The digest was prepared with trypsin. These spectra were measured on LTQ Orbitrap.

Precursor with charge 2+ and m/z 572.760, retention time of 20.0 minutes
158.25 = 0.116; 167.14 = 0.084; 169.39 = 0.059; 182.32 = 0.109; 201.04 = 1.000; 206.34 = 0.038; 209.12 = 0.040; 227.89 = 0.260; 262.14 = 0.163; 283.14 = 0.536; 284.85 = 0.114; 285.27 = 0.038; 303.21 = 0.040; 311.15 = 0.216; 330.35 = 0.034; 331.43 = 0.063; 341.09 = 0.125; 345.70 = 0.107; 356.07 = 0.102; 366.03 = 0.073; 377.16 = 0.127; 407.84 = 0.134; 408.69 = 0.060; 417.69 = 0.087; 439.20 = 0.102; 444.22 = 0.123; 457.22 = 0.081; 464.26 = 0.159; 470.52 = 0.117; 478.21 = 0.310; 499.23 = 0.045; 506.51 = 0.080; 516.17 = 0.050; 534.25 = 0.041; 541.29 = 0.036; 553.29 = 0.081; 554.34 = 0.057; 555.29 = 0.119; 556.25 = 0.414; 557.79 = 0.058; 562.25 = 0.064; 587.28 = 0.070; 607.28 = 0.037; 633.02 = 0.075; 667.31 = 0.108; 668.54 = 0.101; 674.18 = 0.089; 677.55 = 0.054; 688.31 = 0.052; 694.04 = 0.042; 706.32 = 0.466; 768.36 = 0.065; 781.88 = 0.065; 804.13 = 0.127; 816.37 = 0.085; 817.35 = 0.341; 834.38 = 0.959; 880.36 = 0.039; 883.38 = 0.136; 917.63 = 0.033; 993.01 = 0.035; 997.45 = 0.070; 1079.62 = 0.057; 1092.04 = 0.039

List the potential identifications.
FYQEVTDDK (prob. 99%)

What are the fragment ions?
y2 262.14
y3 377.16
y4 478.21
y6 706.32
y7 834.38
y7^2 417.69
y8 997.45
y8^2 499.23
b3 439.20
b5 667.31
b6 768.36
b7 883.38
y6-H2O 688.31
y7-H2O 816.37
y7-NH3 817.35
y7-H2O^2 408.69
a2 283.14

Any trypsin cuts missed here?
No missed cleavages.

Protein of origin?
Apolipophorins (A0A8R2AHC4), residues 2439 to 2447 (not unique: other genes encoding it, 2).